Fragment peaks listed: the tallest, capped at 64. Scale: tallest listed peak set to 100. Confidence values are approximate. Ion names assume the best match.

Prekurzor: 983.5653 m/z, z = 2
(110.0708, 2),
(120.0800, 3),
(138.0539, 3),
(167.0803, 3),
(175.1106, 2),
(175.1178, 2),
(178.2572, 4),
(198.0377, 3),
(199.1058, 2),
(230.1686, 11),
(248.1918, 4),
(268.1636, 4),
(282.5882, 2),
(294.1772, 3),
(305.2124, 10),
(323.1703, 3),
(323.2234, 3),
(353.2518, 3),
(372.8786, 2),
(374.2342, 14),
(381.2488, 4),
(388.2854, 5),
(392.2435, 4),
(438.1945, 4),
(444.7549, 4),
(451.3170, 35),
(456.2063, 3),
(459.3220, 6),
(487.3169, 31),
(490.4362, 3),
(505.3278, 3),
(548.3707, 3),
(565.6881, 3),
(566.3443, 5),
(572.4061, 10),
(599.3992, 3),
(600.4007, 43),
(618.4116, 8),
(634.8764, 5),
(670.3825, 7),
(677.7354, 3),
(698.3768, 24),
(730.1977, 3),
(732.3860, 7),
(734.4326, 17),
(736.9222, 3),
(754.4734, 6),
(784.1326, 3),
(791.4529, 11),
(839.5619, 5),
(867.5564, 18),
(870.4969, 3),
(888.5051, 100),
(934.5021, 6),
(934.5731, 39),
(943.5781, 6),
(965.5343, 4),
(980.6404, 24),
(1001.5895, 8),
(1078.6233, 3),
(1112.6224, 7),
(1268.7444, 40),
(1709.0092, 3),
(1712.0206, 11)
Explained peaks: -
ID: unassigned
Precursor neutral mass: 1965.116 Da

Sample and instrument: Experimental condition: fraction: 7. Digest: trypsin. Precursors were fragmented using HCD.